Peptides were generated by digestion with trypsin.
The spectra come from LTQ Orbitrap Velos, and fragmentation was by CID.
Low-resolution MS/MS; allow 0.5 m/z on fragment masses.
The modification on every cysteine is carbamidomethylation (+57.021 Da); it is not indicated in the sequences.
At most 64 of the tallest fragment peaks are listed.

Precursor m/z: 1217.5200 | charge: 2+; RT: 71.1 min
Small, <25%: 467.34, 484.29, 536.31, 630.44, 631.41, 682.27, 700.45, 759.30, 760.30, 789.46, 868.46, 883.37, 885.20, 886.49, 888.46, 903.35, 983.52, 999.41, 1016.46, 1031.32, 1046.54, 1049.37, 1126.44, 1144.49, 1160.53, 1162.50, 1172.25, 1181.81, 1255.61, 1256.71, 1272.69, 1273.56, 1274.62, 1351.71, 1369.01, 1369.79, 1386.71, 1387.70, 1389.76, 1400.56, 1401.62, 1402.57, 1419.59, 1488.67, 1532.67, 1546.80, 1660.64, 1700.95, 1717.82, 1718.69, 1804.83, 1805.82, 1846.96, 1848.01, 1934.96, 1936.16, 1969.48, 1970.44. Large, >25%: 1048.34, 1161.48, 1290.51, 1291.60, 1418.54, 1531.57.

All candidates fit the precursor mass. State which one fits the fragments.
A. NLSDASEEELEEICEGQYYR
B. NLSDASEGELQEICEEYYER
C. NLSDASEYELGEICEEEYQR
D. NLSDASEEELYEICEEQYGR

It's B: NLSDASEGELQEICEEYYER. The counts of b and y ions that match are 4 for A, 20 for B, 5 for C and 3 for D.

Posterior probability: 0.99
Fragment assignments: 1048.34: y7+ | 1161.48: y8+ | 1290.51: y9+ | 1531.57: y11+ | 1418.54: y10+ | 1291.60: y9+ isotope | 1419.59: y10+ isotope | 888.46: y6+ | 1717.82: y13+ | 630.44: y4+ | 1532.67: y11+ isotope | 1049.37: y7+ isotope | 1386.71: b13+ | 1162.50: y8+ isotope | 759.30: y5+ | 1273.56: b12+ | 1387.70: b13+ isotope | 1369.79: b13-NH3+ | 1848.01: y14+ isotope | 1401.62: y10-NH3+ | 1400.56: y10-H2O+ | 1718.69: y13+ isotope | 1846.96: y14+ | 1031.32: y7-NH3+ | 1144.49: b11+ | 1256.71: b12-NH3+ | 1016.46: b10+ | 484.29: b5-NH3+ | 1805.82: b16+ isotope | 1274.62: b12+ isotope | 999.41: b10-NH3+ | 1160.53: y19++ | 886.49: b9-NH3+ | 885.20: b9-H2O+ | 1660.64: y12+ | 467.34: y3+ | 1804.83: b16+ | 631.41: y4+ isotope | 1402.57: y10-NH3+ isotope | 1546.80: b14+ | 700.45: b7-NH3+ | 1126.44: b11-H2O+ | 1255.61: b12-H2O+ | 760.30: y5+ isotope | 903.35: b9+